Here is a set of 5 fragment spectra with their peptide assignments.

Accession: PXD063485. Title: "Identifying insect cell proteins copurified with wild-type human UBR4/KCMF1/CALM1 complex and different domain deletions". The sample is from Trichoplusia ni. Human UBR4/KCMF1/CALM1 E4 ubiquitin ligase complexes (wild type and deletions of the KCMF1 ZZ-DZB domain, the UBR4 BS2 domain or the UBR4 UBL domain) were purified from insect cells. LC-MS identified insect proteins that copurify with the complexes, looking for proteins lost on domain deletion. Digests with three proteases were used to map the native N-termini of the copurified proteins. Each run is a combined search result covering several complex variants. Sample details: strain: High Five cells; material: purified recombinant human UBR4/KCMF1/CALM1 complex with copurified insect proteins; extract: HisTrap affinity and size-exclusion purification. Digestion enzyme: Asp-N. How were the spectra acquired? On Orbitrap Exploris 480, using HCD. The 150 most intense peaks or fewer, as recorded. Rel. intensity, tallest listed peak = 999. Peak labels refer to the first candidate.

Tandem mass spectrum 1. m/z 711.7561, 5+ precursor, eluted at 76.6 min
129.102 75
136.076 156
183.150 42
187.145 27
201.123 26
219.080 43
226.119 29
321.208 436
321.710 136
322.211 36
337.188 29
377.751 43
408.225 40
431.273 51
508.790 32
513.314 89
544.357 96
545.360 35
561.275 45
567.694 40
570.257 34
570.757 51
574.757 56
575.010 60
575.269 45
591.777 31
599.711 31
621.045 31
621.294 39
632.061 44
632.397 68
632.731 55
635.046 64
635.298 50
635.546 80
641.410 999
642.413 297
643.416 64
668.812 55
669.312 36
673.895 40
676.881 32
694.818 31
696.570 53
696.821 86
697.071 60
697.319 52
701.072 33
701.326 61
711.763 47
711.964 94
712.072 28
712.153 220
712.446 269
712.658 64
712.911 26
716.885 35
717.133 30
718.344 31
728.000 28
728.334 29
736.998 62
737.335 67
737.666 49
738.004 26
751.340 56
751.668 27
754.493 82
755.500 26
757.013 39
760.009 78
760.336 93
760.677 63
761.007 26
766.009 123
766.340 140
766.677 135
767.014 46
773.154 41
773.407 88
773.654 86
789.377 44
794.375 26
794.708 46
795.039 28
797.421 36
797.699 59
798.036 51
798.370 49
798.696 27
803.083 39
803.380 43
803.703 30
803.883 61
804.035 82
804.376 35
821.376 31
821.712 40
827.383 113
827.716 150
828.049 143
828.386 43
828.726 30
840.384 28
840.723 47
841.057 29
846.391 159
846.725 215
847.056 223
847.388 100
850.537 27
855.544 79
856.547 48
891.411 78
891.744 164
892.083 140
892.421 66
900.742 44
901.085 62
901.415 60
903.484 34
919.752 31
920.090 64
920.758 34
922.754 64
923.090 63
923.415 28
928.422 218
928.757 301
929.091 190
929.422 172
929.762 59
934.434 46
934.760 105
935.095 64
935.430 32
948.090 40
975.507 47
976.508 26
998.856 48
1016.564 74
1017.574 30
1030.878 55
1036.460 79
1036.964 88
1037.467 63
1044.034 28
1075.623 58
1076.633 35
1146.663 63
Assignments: y1-H2O = 129.102 | Imm-Y = 136.076 | internal SL = 201.123 | a2 = 219.080 | y5²⁺ = 321.208 | y5²⁺+i = 321.710 | y5²⁺+2i = 322.211 | y6²⁺ = 377.751 | y3 = 431.273 | y4 = 544.357 | y4+i = 545.360 | b9²⁺ = 575.269 | y5 = 641.410 | y5+i = 642.413 | y5+2i = 643.416 | y12²⁺ = 673.895 | b18³⁺ = 736.998 | b18³⁺+i = 737.335 | b18³⁺+2i = 737.666 | b18³⁺+3i = 738.004 | y6 = 754.493 | y6+i = 755.500 | b19³⁺ = 766.009 | b19³⁺+i = 766.340 | b19³⁺+2i = 766.677 | b19³⁺+3i = 767.014 | b13-H2O²⁺ = 794.375 | b13²⁺ = 803.380 | b20³⁺ = 803.703 | b13²⁺+i = 803.883 | b20³⁺+i = 804.035 | b20³⁺+2i = 804.376 | b21³⁺ = 827.383 | b21³⁺+i = 827.716 | b21³⁺+2i = 828.049 | b21³⁺+3i = 828.386 | b22³⁺ = 846.391 | b22³⁺+i = 846.725 | b22³⁺+2i = 847.056 | b22³⁺+3i = 847.388 | y7 = 855.544 | y7+i = 856.547 | b23³⁺ = 900.742 | b23³⁺+i = 901.085 | b23³⁺+2i = 901.415 | b24³⁺ = 934.434 | b24³⁺+i = 934.760 | b24³⁺+2i = 935.095 | b24³⁺+3i = 935.430 | y17²⁺ = 975.507 | b17²⁺ = 1036.460 | b17²⁺+i = 1036.964 | b17²⁺+2i = 1037.467 | y18²⁺ = 1044.034 | y9 = 1075.623 | y9+i = 1076.633 | y10 = 1146.663
Best candidate: DMFRKNEEVYGVHSTYDHSLAGYTLPLQRK (confidence 0.90)
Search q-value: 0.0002 | Protein match: Ataxin-2-like protein (LOC113495904, A0A7E5VQT9) | Measured neutral mass: 3553.744 Da | Order not shown by the fragments: D1-V9, Y10-V12, S14-D17, Q28-K30

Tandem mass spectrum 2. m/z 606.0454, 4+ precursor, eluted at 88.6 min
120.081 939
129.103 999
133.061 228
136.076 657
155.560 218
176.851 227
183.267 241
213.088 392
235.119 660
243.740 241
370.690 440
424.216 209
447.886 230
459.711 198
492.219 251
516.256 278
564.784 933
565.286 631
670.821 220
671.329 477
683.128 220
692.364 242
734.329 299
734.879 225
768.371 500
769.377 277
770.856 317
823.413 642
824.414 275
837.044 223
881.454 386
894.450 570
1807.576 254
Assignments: Imm-F = 120.081 | Imm-Y = 136.076 | internal PD = 213.088 | internal PH = 235.119 | b4 = 492.219 | y8²⁺ = 516.256 | y9²⁺ = 564.784 | y9²⁺+i = 565.286 | y11²⁺ = 670.821 | b6 = 768.371 | b6+i = 769.377 | y13²⁺ = 770.856 | y6 = 823.413 | y6+i = 824.414 | b7 = 881.454 | y7 = 894.450
Best candidate: DGYRYILAEPDPHAPFRQEF (confidence 0.90)
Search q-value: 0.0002 | Protein match: Set1/Ash2 histone methyltransferase complex subunit ASH2 isoform X1 (LOC113500636, A0A7E5W9X6) | Measured neutral mass: 2420.152 Da | Order not shown by the fragments: D1-R4, Y5-I6, A8-E9, P10-D11, P15-F20

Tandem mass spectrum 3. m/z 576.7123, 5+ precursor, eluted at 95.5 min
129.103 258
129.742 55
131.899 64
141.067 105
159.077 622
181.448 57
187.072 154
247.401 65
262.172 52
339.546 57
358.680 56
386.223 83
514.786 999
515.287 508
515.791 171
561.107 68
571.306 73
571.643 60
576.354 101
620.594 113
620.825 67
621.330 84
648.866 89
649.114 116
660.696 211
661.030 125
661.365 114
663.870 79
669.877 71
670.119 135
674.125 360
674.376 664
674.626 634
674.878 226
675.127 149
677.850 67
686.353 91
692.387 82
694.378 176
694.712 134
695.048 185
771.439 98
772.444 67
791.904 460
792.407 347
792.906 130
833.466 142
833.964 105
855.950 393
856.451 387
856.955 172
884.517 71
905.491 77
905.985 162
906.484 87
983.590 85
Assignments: a2 = 159.077 | b2 = 187.072 | y8²⁺ = 514.786 | y8²⁺+i = 515.287 | y8²⁺+2i = 515.791 | y10²⁺ = 620.825 | y10²⁺+i = 621.330 | y17³⁺ = 660.696 | y17³⁺+i = 661.030 | y17³⁺+2i = 661.365 | y11²⁺ = 677.850 | b6 = 686.353 | y18³⁺ = 694.378 | y18³⁺+i = 694.712 | y18³⁺+2i = 695.048 | y13²⁺ = 791.904 | y13²⁺+i = 792.407 | y13²⁺+2i = 792.906 | y14²⁺ = 855.950 | y14²⁺+i = 856.451 | y14²⁺+2i = 856.955 | y15²⁺ = 905.491 | y15²⁺+i = 905.985 | y15²⁺+2i = 906.484
Best candidate: DATLRELTGLVKEVNPDTRRKGTYF (confidence 0.90)
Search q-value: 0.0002 | Protein match: Histone deacetylase complex subunit SAP18 (LOC113498124, A0A7E5W004) | Measured neutral mass: 2878.525 Da | Order not shown by the fragments: D1-A2, T3-E6, G9-L10, E13-V14, P16-D17, T18-F25

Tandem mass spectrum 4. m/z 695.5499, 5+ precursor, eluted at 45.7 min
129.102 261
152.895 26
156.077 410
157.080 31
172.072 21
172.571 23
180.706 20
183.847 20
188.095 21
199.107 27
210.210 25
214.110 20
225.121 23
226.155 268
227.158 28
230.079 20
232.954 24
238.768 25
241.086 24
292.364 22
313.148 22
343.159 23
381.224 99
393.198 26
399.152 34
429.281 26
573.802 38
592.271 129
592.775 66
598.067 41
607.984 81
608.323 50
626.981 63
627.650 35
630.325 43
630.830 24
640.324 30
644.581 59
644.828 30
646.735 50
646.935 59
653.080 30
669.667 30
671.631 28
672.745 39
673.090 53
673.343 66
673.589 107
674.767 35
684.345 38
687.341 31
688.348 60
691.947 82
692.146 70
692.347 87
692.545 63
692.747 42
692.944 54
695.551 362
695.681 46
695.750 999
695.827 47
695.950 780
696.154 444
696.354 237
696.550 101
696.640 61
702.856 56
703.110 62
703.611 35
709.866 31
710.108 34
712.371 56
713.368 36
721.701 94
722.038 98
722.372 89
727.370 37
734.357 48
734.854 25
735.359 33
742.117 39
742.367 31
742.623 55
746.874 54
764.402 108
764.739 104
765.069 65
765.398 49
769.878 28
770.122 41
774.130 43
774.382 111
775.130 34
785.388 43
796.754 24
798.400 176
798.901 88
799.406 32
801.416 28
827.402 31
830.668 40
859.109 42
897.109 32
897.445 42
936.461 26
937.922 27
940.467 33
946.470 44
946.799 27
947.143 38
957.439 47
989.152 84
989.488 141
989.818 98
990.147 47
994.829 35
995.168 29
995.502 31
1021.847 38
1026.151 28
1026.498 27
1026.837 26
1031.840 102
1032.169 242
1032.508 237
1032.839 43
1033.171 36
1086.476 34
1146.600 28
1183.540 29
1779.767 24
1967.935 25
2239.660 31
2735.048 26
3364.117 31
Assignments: y1 = 156.077 | y1+i = 157.080 | internal DNL = 343.159 | y3 = 381.224 | y6²⁺ = 393.198 | internal PEGD = 399.152 | y10²⁺ = 592.271 | y10²⁺+i = 592.775 | y16³⁺ = 626.981 | y27⁵⁺ = 646.735 | y27⁵⁺+i = 646.935 | prec-H2O⁵⁺ = 691.947 | prec-NH3⁵⁺ = 692.146 | prec-NH3⁵⁺+i = 692.347 | prec-NH3⁵⁺+2i = 692.545 | prec-NH3⁵⁺+3i = 692.747 | prec⁵⁺ = 695.551 | prec⁵⁺+i = 695.750 | prec⁵⁺+2i = 695.950 | prec⁵⁺+3i = 696.154 | b18³⁺ = 721.701 | b18³⁺+i = 722.038 | b18³⁺+2i = 722.372 | b12²⁺ = 734.357 | b12²⁺+i = 734.854 | b12²⁺+2i = 735.359 | b19³⁺ = 764.402 | b19³⁺+i = 764.739 | b19³⁺+2i = 765.069 | b19³⁺+3i = 765.398 | y13²⁺ = 769.878 | y6 = 785.388 | b20³⁺ = 796.754 | b13²⁺ = 798.400 | b13²⁺+i = 798.901 | b13²⁺+2i = 799.406 | y14²⁺ = 827.402 | b23³⁺ = 897.109 | b23³⁺+i = 897.445 | y8 = 957.439 | b25³⁺ = 989.152 | b25³⁺+i = 989.488 | b25³⁺+2i = 989.818 | b25³⁺+3i = 990.147 | b26³⁺ = 1031.840 | b26³⁺+i = 1032.169 | b26³⁺+2i = 1032.508 | b26³⁺+3i = 1032.839 | y9 = 1086.476 | y10 = 1183.540
Best candidate: DEWRPAERQTPTKPKDNLKPEGDFEQPKH (confidence 0.90)
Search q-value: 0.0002 | Protein match: Titin isoform X1 (LOC113495447, A0A7E5VNR1) | Measured neutral mass: 3472.713 Da | Order not shown by the fragments: D1-E2, W3-T12, P14-K15, N17-L18, G22-D23, F24-E25, P27-K28

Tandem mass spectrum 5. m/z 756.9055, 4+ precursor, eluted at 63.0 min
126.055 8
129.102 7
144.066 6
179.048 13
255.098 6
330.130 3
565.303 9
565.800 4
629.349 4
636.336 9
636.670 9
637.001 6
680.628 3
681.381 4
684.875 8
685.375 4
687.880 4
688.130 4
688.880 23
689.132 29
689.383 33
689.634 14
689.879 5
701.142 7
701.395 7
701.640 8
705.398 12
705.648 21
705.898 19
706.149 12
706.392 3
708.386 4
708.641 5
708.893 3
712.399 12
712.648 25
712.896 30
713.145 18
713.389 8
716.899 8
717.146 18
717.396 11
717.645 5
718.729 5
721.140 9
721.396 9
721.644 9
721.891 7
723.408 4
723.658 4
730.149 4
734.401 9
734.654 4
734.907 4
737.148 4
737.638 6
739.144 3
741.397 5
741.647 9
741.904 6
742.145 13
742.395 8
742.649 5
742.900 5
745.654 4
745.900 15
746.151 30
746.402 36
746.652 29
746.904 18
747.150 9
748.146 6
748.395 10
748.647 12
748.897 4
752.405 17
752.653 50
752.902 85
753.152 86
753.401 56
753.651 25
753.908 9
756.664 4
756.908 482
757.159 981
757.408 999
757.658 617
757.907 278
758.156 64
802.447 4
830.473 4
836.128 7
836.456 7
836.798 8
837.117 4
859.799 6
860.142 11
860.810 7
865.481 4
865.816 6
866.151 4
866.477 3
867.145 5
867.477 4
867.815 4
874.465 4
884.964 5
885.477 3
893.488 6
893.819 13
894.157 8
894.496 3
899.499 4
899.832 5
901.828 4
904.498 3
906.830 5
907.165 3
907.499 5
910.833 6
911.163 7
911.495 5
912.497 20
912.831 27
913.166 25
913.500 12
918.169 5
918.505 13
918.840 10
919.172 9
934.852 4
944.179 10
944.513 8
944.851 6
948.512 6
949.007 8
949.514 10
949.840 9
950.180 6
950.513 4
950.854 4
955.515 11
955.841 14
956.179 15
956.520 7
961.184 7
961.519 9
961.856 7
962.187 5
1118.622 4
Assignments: b1 = 144.066 | y1 = 179.048 | b2-H2O = 255.098 | b3 = 330.130 | b10²⁺ = 565.303 | b10²⁺+i = 565.800 | b11²⁺ = 629.349 | b16³⁺ = 636.336 | b16³⁺+i = 636.670 | b16³⁺+2i = 637.001 | y23⁴⁺ = 688.880 | y23⁴⁺+i = 689.132 | y23⁴⁺+2i = 689.383 | y23⁴⁺+3i = 689.634 | y24⁴⁺ = 721.140 | y24⁴⁺+i = 721.396 | y24⁴⁺+2i = 721.644 | y24⁴⁺+3i = 721.891 | prec-H2O⁴⁺ = 752.405 | prec-NH3⁴⁺ = 752.653 | prec-NH3⁴⁺+i = 752.902 | prec-NH3⁴⁺+2i = 753.152 | prec-NH3⁴⁺+3i = 753.401 | prec⁴⁺ = 756.908 | prec⁴⁺+i = 757.159 | prec⁴⁺+2i = 757.408 | prec⁴⁺+3i = 757.658 | y21³⁺ = 865.481 | y21³⁺+i = 865.816 | y21³⁺+2i = 866.151 | y23³⁺ = 918.169 | y23³⁺+i = 918.505 | y23³⁺+2i = 918.840 | y23³⁺+3i = 919.172 | y15²⁺ = 948.512 | y15²⁺+i = 949.007 | y15²⁺+2i = 949.514 | y24³⁺ = 961.184 | y24³⁺+i = 961.519 | y24³⁺+2i = 961.856 | y24³⁺+3i = 962.187 | y9 = 1118.622
Best candidate: (+42.01)-TEGTATIRTRKFMTNRLLARKQMVC(+57.02) (confidence 0.90)
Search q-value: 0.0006 | Protein match: 40S ribosomal protein S24 (LOC113494829, A0A7E5VLP1) | Measured neutral mass: 3023.593 Da | Order not shown by the fragments: A5-R10, F12-R16, L17-V24